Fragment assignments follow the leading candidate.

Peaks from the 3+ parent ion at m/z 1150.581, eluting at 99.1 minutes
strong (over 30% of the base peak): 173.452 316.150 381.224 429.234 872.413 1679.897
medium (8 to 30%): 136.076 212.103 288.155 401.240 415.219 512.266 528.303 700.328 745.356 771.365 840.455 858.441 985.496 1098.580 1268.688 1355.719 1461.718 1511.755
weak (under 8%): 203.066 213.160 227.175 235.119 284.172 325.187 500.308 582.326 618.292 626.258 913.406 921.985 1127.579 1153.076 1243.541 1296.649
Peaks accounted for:
284.172 → y2
381.224 → y3
512.266 → y4
700.328 → y6
771.365 → y7
872.413 → y8
985.496 → y9
1098.580 → y10
1268.688 → y12
1355.719 → y13
1679.897 → y16
840.455 → y16^2+
921.985 → y17^2+
1153.076 → y21^2+
1296.649 → y24^2+
1461.718 → y27^2+
203.066 → b2
316.150 → b3
429.234 → b4
528.303 → b5
745.356 → b7
858.441 → b8
1127.579 → b11-18
288.155 → a3
401.240 → a4
500.308 → a5
212.103 → internal PN
213.160 → internal IV
227.175 → internal II
235.119 → internal PH
325.187 → internal PNI
582.326 → internal PNISGI
136.076 → immonium Y
Ranking: {"SDIIVGC[+57.0215]LSTVFSNNYPNISGILLTAGMMPHK": "high, 99%"}
Modified residues: carbamidomethylation on C7
Explained intensity: 88%

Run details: Species listed for the study: Sulfurospirillum multivorans and Sulfurospirillum cavolei NBRC 109482. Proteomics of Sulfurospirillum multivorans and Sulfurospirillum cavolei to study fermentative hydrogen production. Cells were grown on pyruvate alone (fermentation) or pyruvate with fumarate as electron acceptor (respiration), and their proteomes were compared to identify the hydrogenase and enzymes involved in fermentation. The peptides result from digestion with trypsin. Acquired on Orbitrap Fusion with HCD.